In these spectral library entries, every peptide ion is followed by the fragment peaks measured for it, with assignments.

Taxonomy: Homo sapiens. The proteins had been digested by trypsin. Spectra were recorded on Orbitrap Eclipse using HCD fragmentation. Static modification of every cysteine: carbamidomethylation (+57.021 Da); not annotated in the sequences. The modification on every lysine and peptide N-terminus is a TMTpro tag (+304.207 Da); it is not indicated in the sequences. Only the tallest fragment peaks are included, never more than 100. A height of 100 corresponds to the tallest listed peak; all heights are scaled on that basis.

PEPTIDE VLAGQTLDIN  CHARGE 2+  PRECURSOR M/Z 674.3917
	110.071;16
	112.611;2
	112.632;3
	118.778;2
	118.847;2
	120.080;4
	125.541;2
	136.075;8
	149.317;2
	159.091;4
	167.081;3
	169.060;3
	181.611;17
	183.113;3
	183.149;3
	185.092;4
	186.087;12 [int. GQ]
	187.144;17 [int. TL-CO]
	195.076;3
	201.123;26
	212.102;7
	213.086;3
	215.139;16 [int. TL]
	229.118;16 [y2-NH3]
	230.170;9
	233.180;3
	235.071;3
	242.113;3
	246.144;11 [y2]
	252.098;6
	257.124;5 [int. AGQ]
	269.124;10 [int. GQT-H2O]
	270.108;6
	287.135;4 [int. GQT]
	294.705;16
	305.214;15 [cleaved tag]
	308.160;3
	312.155;3 [int. TLD-H2O]
	323.216;17
	330.166;23 [int. TLD]
	331.729;7
	337.187;2
	340.161;2
	376.287;26 [a1]
	390.303;3
	395.191;3
	404.282;78 [b1]
	414.766;7
	415.256;3
	415.756;3
	418.297;3
	420.242;4
	428.764;34
	429.256;4
	437.769;16
	440.214;2
	451.320;10
	462.795;10
	471.309;10
	471.799;3
	480.208;4
	489.372;5 [a2]
	497.235;3
	517.366;87 [b2]
	520.308;3
	542.820;3
	560.375;3
	560.409;6 [a3]
	566.344;3
	588.404;100 [b3]
	590.365;5
	617.839;7
	620.376;3
	645.425;58 [b4]
	659.443;3
	662.451;16
	683.405;3
	728.303;3
	745.489;12 [a5]
	747.926;8
	773.429;3
	773.483;57 [b5]
	783.443;3
	815.437;5
	828.405;3
	830.506;5
	846.537;4 [a6]
	856.520;25 [b6-H2O]
	857.505;5 [b6-NH3]
	874.531;25 [b6]
	928.521;20
	987.613;3 [b7]
	1074.539;3
	1076.546;3
	1077.546;4
	1102.642;26 [b8]
	1172.610;4
	1187.623;16
	1189.628;16
	1192.536;3
Probability correct: 0.99